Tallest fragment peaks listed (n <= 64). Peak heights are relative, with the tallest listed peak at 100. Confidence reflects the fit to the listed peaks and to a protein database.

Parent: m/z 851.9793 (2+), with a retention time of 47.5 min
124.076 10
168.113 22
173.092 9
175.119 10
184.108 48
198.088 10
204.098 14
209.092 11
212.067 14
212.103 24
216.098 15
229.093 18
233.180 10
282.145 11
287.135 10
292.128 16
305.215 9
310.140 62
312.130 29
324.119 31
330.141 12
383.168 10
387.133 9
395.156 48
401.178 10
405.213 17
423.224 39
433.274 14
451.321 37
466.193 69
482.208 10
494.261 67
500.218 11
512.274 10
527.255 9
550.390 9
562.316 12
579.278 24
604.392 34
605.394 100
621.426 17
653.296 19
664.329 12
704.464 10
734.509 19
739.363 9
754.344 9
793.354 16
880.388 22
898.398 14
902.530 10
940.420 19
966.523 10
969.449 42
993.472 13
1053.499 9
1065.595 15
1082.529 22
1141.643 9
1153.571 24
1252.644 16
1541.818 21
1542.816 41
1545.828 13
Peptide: [TMTpro]-QEYEDIAVK[TMTpro]
Assignment confidence: 99%
Calculated monoisotopic mass: 1701.9434 Da
Precursor mass error: +0.4 ppm
Matched intensity: 17%
Bond coverage: 6 of 8
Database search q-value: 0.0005
Species: Mus musculus
Order not shown by the fragments: Y3-D5
Fragment ions:
124.076 10 none
168.113 22 none
173.092 9 none
175.119 10 none
184.108 48 none
198.088 10 none
204.098 14 none
209.092 11 none
212.067 14 none
212.103 24 none
216.098 15 none
229.093 18 none
233.180 10 none
282.145 11 none
287.135 10 none
292.128 16 none
305.215 9 cleaved tag
310.140 62 none
312.130 29 none
324.119 31 none
330.141 12 none
383.168 10 none
387.133 9 none
395.156 48 none
401.178 10 none
405.213 17 none
423.224 39 none
433.274 14 b(1)
451.321 37 y(1)
466.193 69 none
482.208 10 none
494.261 67 none
500.218 11 none
512.274 10 none
527.255 9 none
550.390 9 y(2)
562.316 12 b(2)
579.278 24 none
604.392 34 none
605.394 100 none
621.426 17 y(3)
653.296 19 none
664.329 12 none
704.464 10 none
734.509 19 y(4)
739.363 9 none
754.344 9 none
793.354 16 none
880.388 22 none
898.398 14 none
902.530 10 none
940.420 19 none
966.523 10 none
969.449 42 b(5)
993.472 13 none
1053.499 9 none
1065.595 15 none
1082.529 22 b(6)
1141.643 9 y(7)
1153.571 24 b(7)
1252.644 16 b(8)
1541.818 21 none
1542.816 41 none
1545.828 13 none

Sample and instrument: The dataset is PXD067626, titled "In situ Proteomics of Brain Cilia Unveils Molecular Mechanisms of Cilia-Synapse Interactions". This one is from Mus musculus. The sample: extract: streptavidin-enriched biotinylated proteins; fraction: fraction 4. Protease used: trypsin. The spectra were recorded with HCD fragmentation.